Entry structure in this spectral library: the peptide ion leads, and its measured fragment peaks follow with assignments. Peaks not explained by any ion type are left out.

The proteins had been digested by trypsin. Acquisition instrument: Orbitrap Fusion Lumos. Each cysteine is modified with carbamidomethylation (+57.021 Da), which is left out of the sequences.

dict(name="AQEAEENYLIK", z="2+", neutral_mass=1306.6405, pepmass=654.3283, mz=np.array([102.054, 129.102, 130.086, 136.075, 147.113, 172.107, 173.092, 183.076, 200.102, 201.087, 241.081, 244.094, 258.109, 259.091, 260.196, 278.114, 312.118, 329.145, 373.280, 383.153, 391.197, 400.186, 520.242, 536.196, 536.345, 609.802, 650.383, 779.428, 890.466, 908.472, 979.504, 1090.536, 1108.548, 1219.578]), h=np.array([5, 10, 10, 12, 24, 6, 5, 65, 91, 8, 9, 4, 4, 4, 13, 4, 20, 21, 17, 5, 7, 4, 5, 6, 13, 8, 11, 31, 4, 28, 63, 17, 100, 11]), ann=["imm. E", "y1-H2O", "y1-NH3", "imm. Y", "y1", "a2", "EA-CO internal", "b2-NH3", "b2", "EA internal", "EE-H2O internal", "EN internal", "QE internal", "EE internal", "y2", "NY internal", "b3-NH3", "b3", "y3", "b4-NH3", "NYL internal", "b4", "ENYL internal", "EENY internal", "y4", "y10-H2O++", "y5", "y6", "y7-H2O", "y7", "y8", "y9-H2O", "y9", "y10-NH3"])
How sure: high